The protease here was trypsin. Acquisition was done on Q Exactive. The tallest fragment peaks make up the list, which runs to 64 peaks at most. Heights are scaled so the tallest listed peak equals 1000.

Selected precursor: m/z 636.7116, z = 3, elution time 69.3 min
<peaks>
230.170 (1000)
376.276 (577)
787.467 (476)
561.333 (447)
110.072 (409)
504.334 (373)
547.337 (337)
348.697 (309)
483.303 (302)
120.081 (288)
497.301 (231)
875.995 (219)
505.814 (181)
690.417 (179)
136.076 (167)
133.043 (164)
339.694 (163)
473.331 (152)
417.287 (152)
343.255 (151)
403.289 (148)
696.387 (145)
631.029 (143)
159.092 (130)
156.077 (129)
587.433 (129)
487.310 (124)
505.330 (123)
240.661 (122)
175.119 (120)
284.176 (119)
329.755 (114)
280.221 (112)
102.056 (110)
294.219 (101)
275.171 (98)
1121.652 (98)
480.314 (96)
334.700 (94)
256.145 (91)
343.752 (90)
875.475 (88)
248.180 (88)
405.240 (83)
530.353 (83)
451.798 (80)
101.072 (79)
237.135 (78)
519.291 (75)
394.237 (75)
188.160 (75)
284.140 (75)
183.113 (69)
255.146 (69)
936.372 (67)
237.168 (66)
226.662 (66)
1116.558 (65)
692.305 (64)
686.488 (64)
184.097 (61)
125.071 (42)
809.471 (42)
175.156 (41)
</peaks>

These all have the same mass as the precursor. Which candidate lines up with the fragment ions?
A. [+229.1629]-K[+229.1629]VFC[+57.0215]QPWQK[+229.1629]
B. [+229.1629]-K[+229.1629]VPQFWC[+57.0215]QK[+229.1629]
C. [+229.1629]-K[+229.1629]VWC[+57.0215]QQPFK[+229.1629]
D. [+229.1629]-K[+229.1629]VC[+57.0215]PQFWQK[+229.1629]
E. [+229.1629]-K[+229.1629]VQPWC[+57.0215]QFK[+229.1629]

Pick A, [+229.1629]-K[+229.1629]VFC[+57.0215]QPWQK[+229.1629]. Matched b and y fragment ions: 12 for A, 6 for B, 5 for C, 7 for D and 5 for E.

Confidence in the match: very high, 99%
Fragment assignments:
* 101.072 = immonium Q
* 120.081 = immonium F
* 133.043 = immonium C(cam)
* 159.092 = immonium W
* 230.170 = tag ion
* 294.219 = b1++
* 343.752 = b2++
* 376.276 = y1+
* 394.237 = y4++
* 417.287 = b3++
* 487.310 = y2-NH3+
* 497.301 = b4++
* 504.334 = y2+
* 561.333 = b5++
* 587.433 = b1+
* 631.029 = precursor-NH3+++
* 690.417 = y3+
* 787.467 = y4+
* 1121.652 = b5+